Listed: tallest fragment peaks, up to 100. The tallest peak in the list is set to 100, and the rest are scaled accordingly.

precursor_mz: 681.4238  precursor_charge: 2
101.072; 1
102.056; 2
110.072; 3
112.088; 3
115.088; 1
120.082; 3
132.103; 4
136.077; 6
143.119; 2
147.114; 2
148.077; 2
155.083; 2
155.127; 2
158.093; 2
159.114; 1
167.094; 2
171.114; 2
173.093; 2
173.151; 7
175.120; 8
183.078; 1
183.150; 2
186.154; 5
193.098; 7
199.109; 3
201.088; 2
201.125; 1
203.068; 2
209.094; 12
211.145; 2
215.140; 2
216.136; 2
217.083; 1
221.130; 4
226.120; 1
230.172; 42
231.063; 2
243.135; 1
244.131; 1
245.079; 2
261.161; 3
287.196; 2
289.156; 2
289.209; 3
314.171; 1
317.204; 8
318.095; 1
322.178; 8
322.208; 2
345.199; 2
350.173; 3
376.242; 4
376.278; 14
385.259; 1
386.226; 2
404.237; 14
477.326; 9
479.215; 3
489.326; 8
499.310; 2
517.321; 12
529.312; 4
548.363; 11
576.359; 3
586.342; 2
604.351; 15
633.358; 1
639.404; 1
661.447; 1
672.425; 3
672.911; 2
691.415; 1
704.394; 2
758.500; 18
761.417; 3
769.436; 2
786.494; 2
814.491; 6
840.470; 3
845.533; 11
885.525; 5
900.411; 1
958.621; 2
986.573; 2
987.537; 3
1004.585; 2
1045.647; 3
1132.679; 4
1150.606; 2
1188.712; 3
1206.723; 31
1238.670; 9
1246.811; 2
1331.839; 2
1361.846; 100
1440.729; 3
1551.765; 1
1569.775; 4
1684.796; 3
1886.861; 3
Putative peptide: [+229.1629]-SSISPIATK[+229.1629] (prob. 50%); alternatively [+229.1629]-SSISPLATK[+229.1629] (prob. 50%)
Measured neutral mass: 1360.833 Da
Matched peaks for the first candidate:
m/z 1361.85: prec+
m/z 230.17: whole tag
m/z 758.50: y5+
m/z 604.35: b4+
m/z 376.28: y1+
m/z 404.24: b2+
m/z 517.32: b3+
m/z 548.36: y3+
m/z 845.53: y6+
m/z 477.33: y2+
m/z 317.20: b1+
m/z 489.33: a3+
m/z 814.49: b6+
m/z 885.53: b7+
m/z 376.24: a2+
m/z 1045.65: y8+
m/z 289.21: a1+
m/z 576.36: a4+
m/z 672.43: prec-H2O++
m/z 786.49: a6+
m/z 958.62: y7+
m/z 499.31: b3-H2O+
m/z 386.23: b2-H2O+
m/z 672.91: prec-NH3++
m/z 586.34: b4-H2O+
m/z 986.57: b8+
m/z 661.45: y4+

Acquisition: The sample under study is from Cupriavidus necator H16. Recorded for this sample: strain: H16; material: cells. Protease used: trypsin. MS/MS acquired on Q Exactive. Multiply charged fragments may be listed at their singly charged m/z, since the data were charge-deconvoluted.